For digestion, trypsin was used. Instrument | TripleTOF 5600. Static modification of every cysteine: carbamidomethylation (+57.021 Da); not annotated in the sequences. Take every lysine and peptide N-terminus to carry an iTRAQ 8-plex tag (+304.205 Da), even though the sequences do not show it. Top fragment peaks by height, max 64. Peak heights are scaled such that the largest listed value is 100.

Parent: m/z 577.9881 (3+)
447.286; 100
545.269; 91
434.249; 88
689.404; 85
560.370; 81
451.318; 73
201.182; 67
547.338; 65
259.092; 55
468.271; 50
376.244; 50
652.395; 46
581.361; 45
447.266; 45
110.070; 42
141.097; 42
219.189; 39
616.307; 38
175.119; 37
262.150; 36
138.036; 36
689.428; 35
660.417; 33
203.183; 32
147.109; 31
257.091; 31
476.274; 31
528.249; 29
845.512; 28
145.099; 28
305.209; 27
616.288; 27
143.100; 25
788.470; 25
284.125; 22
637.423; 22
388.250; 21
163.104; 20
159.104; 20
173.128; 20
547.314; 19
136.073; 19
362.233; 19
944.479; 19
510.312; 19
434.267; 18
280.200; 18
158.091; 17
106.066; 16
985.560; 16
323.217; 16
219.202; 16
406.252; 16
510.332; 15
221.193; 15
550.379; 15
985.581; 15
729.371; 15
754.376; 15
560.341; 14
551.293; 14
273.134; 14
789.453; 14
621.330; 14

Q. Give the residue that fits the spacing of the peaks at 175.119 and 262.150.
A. The interval measures 87.031 and matches serine (S), residue mass 87.032.

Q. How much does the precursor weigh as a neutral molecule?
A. With 1.00728 as the proton mass, (m/z − 1.00728) × 3 = 1730.942 Da.

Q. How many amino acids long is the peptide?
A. 15 amino acid residues.

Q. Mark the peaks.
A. 175.119 = y1 +R; 262.150 = y2 +S; 545.269 = y5 +PGE; 273.134 = y5²⁺; 616.307 = y6 +A; 944.479 = y10; 376.244 = b1 +A; 447.286 = b2 +A; 560.370 = b3 +L; 689.404 = b4 +E; 788.470 = b5 +V; 845.512 = b6 +G; 158.091 = y1-NH3; 528.249 = y5-NH3; 985.560 = b8-H2O; 284.125 = int PGE

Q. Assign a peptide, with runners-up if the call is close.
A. AALEVGASLAPGESR [0.99]

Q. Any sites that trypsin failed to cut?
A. Missed cleavages: none.

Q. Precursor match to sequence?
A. Compared with the calculated m/z (577.9896), the error amounts to -2.6 ppm.